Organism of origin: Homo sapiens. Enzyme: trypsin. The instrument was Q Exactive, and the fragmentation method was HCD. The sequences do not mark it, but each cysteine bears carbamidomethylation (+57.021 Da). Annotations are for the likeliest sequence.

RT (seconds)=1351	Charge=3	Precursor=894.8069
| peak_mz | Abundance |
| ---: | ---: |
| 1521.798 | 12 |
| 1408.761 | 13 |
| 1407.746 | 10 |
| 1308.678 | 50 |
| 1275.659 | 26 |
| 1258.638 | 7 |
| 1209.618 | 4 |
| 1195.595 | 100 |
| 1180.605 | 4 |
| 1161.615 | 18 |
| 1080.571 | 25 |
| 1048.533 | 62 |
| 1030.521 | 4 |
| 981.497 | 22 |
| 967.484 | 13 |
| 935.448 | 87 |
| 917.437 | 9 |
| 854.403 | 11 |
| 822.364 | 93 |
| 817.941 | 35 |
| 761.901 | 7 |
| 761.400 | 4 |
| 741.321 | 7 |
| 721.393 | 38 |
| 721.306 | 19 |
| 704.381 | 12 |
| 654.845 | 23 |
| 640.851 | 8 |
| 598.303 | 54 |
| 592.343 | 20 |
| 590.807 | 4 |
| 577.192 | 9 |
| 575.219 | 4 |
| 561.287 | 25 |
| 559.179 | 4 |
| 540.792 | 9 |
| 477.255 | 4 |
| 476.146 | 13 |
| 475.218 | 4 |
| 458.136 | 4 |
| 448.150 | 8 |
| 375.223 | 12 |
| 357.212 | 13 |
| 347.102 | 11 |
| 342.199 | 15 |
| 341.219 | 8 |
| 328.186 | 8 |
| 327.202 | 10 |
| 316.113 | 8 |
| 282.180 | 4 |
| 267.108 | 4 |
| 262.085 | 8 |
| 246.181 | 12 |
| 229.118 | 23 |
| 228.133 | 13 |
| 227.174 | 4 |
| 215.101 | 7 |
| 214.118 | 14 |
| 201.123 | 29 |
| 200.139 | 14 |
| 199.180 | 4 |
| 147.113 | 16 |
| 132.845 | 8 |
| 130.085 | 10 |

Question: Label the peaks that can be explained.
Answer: 147.113: y1 +K | 246.181: y2 +V | 375.223: y3 +E | 561.287: y5 +GE | 822.364: y7 +TC | 935.448: y8 +L | 1048.533: y9 +L | 1161.615: y10 +L | 1275.659: y11 +N | 229.118: b2 +DL | 342.199: b3 +L | 592.343: b5 +LH | 721.393: b6 +E | 981.497: b8 +PY | 1080.571: b9 +V | 540.792: b9++ | 1195.595: b10 +D | 598.303: b10++ | 1308.678: b11 +L | 654.845: b11++ | 1407.746: b12 +V | 704.381: b12++ | 1521.798: b13 +N | 761.400: b13++ | 817.941: b14++ +L | 130.085: y1-NH3 | 357.212: y3-H2O | 917.437: y8-H2O | 1030.521: y9-H2O | 1258.638: y11-NH3 | 201.123: a2 | 199.180: int(LL-CO) | 200.139: int(NL-CO) | 214.118: int(VN) | 215.101: int(VD) | 227.174: int(LL) | 228.133: int(NL) | 262.085: int(TC) | 267.108: int(HE) | 316.113: int(GEE) | 327.202: int(LVN) | 328.186: int(VDL) | 341.219: int(NLL) | 347.102: int(CGE) | 448.150: int(TCGE) | 475.218: int(PYVD) | 476.146: int(CGEE) | 1408.761: b12 isotope

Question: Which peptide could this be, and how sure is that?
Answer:
1. DLLLHEPYVDLVNLLLTCGEEVK (confidence 0.99)

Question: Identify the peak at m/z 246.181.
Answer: Assignment for m/z 246.181: y2, i.e. the last 2 residues (VK), charge 1+.